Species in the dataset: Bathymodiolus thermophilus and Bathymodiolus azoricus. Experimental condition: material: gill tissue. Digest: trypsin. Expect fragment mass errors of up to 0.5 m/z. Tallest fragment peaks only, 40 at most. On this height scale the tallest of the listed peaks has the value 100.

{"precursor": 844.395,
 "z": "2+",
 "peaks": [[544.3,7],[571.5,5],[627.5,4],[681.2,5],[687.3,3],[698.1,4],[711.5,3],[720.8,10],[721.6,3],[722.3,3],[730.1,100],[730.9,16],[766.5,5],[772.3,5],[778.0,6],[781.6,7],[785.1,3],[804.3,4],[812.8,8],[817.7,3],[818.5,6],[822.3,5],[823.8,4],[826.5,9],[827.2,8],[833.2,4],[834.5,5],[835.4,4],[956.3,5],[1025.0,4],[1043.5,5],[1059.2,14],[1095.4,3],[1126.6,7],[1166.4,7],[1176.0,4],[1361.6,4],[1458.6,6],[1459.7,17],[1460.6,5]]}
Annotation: 544.3 y4; 1458.6 y12; 698.1 b7; 826.5 y6-NH3; 720.8 y12-H2O^2; 827.2 b8-H2O; 1126.6 b10-H2O; 730.1 y5 or y12^2
Proposed peptide: TQPNSGIM(+15.99)LWSM(+15.99)YK
Confidence in the match: 85%
Also possible: other - 15%
Modifications: oxidation on M8 and oxidation on M12 | Chemical formula: C74H114N18O23S2 | Monoisotopic mass: 1686.7746 Da | Matched intensity: 46% | Bonds covered: 3 of 13 | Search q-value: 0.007 | Order taken from the database: T1-Q2, P3-I7, M8-W10, S11-K14